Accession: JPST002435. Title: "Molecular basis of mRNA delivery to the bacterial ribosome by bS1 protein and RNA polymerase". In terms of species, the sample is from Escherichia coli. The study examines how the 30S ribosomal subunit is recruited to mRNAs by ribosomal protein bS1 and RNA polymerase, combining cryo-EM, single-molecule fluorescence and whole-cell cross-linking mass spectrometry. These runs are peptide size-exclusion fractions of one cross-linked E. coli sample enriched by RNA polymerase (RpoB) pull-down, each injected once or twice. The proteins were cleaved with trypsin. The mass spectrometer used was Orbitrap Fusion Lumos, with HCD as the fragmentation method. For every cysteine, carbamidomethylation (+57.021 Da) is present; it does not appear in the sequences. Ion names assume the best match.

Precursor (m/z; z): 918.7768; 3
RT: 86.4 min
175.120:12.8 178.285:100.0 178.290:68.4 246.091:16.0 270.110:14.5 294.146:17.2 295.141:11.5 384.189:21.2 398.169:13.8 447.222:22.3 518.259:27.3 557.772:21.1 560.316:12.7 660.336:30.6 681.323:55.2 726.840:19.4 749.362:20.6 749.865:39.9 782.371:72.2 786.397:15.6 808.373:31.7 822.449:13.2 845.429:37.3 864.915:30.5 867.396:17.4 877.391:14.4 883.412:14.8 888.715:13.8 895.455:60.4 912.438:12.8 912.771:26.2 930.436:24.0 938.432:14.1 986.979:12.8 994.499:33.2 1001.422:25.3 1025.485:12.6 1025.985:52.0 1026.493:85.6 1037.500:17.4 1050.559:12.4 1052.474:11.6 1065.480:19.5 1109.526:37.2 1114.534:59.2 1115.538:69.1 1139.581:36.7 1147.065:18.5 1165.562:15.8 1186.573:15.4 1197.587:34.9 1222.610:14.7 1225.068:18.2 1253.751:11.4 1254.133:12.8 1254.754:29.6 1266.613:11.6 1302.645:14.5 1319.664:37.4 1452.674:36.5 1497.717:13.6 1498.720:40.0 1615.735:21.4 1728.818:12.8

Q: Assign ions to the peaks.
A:
1026.493  y9+
782.371  y7+
895.455  y8+
681.323  y6+
1139.581  y10+
1452.674  b15+
518.259  y5+
912.771  precursor-H2O+++
447.222  y4+
1615.735  b16+
867.396  b8+
1165.562  b12+
1302.645  y11+
938.432  b9+
1728.818  b17+
1266.613  b13+
1052.474  b11+

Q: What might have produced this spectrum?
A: YAGMTTLEAGGITGEYLMLTYANDAK (prob. 99%)

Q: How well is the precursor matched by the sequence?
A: The error is +5.7 ppm relative to the theoretical m/z of 918.7715.